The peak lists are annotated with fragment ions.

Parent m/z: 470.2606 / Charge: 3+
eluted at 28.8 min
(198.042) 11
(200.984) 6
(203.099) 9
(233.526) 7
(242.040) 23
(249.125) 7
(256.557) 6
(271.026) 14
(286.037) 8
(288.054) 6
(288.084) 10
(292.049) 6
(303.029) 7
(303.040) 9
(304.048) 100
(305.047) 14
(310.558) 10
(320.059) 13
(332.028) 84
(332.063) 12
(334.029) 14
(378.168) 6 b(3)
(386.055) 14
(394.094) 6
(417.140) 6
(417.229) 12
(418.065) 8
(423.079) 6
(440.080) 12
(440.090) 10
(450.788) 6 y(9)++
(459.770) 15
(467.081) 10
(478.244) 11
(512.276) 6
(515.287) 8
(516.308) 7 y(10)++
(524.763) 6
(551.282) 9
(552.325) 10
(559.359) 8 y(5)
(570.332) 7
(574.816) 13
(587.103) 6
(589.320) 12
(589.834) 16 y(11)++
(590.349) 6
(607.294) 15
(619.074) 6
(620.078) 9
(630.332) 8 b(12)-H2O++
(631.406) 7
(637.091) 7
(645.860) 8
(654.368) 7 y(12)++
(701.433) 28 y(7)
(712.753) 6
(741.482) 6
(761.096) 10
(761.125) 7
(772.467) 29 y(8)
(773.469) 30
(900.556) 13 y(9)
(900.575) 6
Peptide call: TEFMKAAARGLTL
Posterior probability: 0.99
Modifications: none; Molecular formula: C62H105N17O18S; Theoretical neutral mass: 1407.7544 Da; Explained intensity: 16%; Backbone bonds with an ion: 7 of 12; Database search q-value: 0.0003; Order not fixed by the main ion series: R9-L13

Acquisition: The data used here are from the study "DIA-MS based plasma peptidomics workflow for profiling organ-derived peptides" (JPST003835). This one is from Mus musculus. Sample details: material: muscle; extract: endogenous peptide extract. Digestion protocol: none (no protease). Tandem mass spectra were obtained on timsTOF HT.